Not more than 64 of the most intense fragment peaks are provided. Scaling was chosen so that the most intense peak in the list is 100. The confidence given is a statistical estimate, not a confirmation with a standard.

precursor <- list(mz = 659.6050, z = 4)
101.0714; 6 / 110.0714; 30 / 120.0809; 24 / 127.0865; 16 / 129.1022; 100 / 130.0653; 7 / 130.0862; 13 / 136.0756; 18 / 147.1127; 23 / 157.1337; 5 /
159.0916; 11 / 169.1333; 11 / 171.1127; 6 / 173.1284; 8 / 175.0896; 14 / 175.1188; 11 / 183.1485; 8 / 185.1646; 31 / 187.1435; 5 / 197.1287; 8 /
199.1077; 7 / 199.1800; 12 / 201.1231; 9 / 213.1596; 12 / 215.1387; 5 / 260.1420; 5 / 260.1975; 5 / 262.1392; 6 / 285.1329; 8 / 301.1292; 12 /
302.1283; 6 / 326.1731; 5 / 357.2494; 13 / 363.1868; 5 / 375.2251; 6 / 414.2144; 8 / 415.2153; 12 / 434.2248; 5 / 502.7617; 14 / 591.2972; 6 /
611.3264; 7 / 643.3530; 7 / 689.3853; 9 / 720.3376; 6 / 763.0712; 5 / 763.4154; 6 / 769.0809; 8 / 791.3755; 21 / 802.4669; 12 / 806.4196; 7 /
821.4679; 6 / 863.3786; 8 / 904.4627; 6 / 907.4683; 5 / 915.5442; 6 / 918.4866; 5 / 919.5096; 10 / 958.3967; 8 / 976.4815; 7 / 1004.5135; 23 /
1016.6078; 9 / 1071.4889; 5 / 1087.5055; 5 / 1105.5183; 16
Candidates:
- AMKPVETHSLQM(ox)LHTILSTGSPLK (45%)
- AM(ox)KPVETHSLQMLHTILSTGSPLK (45%)
Protein match: Acetoacetyl-CoA synthetase (AACS, Q86V21); Protein positions: 392-415
Peak annotations under the best match: 147.1127 = y1, 260.1975 = y2, 357.2494 = y3, 689.3853 = y7, 802.4669 = y8, 915.5442 = y9, 1016.6078 = y10, 769.0809 = y21+++, 129.1022 = y1-H2O, 130.0862 = y1-NH3, 175.0896 = a2, 101.0714 = imm Q, 110.0714 = imm H
Likely co-fragmented peptide: EGDKINEGDLIAEVETDK (3+), giving 262.1392 = y2, 363.1868 = y3, 591.2972 = y5, 720.3376 = y6, 791.3755 = y7, 904.4627 = y8

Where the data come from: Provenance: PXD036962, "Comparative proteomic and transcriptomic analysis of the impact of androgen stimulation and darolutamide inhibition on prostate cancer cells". Source species: Homo sapiens. Digestion protease: trypsin. These are HCD spectra acquired on Q Exactive Plus.